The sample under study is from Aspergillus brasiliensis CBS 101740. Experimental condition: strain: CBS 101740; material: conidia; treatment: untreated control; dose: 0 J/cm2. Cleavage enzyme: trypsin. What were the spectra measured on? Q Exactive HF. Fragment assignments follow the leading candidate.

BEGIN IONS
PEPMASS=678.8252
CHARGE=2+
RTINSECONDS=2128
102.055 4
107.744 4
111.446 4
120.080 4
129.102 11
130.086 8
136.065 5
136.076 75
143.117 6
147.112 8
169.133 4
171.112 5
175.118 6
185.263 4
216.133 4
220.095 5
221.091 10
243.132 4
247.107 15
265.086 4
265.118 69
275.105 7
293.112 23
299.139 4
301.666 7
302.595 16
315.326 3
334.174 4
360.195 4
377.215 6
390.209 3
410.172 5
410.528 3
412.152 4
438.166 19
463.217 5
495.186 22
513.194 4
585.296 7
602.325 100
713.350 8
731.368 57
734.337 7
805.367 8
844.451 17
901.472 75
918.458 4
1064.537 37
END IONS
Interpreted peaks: a1 (102.055); imm(Y) (136.076); GI-CO internal (143.117); GI internal (171.112); y1 (175.118); YG internal (221.091); IE internal (243.132); a2 (265.118); b2-H2O (275.105); b2 (293.112); y5++ (301.666); YGI internal (334.174); y3 (377.215); b3-H2O (438.166); YGIE internal (463.217); b4-H2O (495.186); b4 (513.194); y5-NH3 (585.296); y5 (602.325); y6-H2O (713.350); y6 (731.368); y7 (844.451); y8 (901.472); y9 (1064.537)
Matches:
* EYYGIEPQTTR: 99%
Modified residues: none
Chemical formula: C60H89N15O21
Calculated monoisotopic mass: 1355.6357 Da
Precursor mass error: +0.1 ppm
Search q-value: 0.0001
Source protein: Eisosome protein 1 (ASPBRDRAFT_45014, A0A1L9UGF9)
Organism: Aspergillus brasiliensis
Order not shown by the fragments: E1-Y2, P7-Q8